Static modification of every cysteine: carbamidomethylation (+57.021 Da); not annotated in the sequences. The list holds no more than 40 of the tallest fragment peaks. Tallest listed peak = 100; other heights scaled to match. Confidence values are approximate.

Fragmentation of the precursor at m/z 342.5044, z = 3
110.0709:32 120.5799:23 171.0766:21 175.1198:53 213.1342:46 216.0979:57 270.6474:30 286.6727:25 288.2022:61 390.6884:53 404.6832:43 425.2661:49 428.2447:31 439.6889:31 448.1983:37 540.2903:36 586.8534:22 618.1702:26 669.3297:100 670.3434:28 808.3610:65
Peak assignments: 175.1198 -> y1 | 288.2022 -> y2 | 213.1342 -> y3 2+ | 540.2903 -> y4 | 270.6474 -> y4 2+ | 669.3297 -> y5 | 390.6884 -> y6-H2O 2+ | 448.1983 -> y7-NH3 2+ | 110.0709 -> immonium H
Peptide candidates: {"INEEDHLR": "very strong, 99%"}
Mods: none | Calculated mass: 1024.4938 Da | Mass error: -2.3 ppm | Matched intensity: 52% | Termini: one end was not made by the enzyme

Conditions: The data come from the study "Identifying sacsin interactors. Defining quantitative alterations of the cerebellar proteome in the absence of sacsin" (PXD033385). Species listed for the study: Homo sapiens and Mus musculus. Sample details: strain: C57BL/6; material: cerebellum; genotype: wild type; extract: whole tissue lysate (8 M urea); method: Orbitrap Exploris 480. Enzyme: trypsin. Fragmentation mode: HCD.